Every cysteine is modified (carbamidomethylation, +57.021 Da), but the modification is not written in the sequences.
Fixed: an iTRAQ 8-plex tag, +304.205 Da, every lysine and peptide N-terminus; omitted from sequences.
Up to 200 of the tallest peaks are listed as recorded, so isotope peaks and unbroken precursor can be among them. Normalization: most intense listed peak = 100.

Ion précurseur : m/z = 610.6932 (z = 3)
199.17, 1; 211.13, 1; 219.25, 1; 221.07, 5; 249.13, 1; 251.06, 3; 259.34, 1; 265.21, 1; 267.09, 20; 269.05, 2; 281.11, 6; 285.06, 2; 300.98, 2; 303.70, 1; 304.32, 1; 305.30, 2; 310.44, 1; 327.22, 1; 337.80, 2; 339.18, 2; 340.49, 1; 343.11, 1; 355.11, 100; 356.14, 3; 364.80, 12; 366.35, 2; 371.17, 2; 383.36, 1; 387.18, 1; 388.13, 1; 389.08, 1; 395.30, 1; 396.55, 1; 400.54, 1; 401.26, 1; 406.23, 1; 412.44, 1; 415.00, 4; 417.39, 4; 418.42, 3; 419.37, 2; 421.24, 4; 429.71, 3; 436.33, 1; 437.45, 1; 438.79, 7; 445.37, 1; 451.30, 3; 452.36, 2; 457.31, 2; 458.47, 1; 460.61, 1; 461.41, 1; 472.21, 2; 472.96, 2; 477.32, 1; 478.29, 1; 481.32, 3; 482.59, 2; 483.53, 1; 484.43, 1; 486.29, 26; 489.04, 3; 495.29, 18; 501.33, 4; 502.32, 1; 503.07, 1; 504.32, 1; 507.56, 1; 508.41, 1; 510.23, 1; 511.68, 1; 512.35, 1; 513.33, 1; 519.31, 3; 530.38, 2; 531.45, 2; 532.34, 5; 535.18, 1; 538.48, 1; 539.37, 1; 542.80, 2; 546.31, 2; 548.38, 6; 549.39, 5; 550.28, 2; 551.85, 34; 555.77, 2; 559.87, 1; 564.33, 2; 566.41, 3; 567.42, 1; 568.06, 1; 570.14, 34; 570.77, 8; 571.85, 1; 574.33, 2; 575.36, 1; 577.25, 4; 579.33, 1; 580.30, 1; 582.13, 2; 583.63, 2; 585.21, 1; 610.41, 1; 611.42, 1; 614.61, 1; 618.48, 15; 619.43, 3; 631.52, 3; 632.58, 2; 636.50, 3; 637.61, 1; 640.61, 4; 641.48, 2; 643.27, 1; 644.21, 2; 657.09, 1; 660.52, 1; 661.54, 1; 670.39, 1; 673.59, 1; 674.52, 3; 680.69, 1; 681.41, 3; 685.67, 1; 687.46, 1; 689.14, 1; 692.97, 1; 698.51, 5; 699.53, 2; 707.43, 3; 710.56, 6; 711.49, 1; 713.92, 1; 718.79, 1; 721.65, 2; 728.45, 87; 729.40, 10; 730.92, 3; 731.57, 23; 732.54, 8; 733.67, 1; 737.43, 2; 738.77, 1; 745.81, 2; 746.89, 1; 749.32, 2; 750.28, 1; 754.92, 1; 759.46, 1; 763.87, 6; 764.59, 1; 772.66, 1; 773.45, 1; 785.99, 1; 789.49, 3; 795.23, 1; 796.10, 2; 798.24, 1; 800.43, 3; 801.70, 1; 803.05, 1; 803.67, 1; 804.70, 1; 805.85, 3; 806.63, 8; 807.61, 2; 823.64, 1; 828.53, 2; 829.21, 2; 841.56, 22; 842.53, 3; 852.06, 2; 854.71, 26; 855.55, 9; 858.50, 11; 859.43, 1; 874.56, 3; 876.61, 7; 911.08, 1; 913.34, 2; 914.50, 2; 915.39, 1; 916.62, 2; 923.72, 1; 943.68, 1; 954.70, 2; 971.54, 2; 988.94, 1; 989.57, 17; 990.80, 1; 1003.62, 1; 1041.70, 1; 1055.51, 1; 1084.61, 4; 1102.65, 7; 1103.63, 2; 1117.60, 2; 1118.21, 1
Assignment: NLAADSLLPTLLER [very high]
Mods: only the fixed ones
Formula: C74[13C]7H140N21[15N]O25
Intensity explained: 39%
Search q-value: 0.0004
Protein: Dedicator of cytokinesis 6 (Dock6, A0A8I6ANH8)
Location: 196-209
Order not shown by the fragments: N1-L2, L12-R14
Assignments: 364.80 y6++, 417.39 y3, 421.24 y7++, 486.29 b7-H2O++, 495.29 b7++, 530.38 y4, 532.34 b2, 551.85 b8++, 570.14 y10-H2O++, 631.52 y5, 674.52 b4, 707.43 b11++, 728.45 y6, 729.40 y6 M+1, 789.49 b5, 841.56 y7, 842.53 y7 M+1, 858.50 b6-H2O, 859.43 b6-H2O M+1, 876.61 b6, 989.57 b7, 1084.61 b8-H2O, 1102.65 b8, 1103.63 b8 M+1

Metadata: organism=Rattus rattus. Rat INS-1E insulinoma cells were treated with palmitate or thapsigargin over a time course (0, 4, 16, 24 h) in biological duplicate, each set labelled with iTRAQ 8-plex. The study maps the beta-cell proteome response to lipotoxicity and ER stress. Conditions of this sample: material: INS-1E insulinoma cells; strain: INS-1E. Proteins were cut into peptides with trypsin. Tandem mass spectra were obtained on LTQ Orbitrap Velos by means of CID fragmentation. MS2 resolution: low (0.5 m/z tolerance).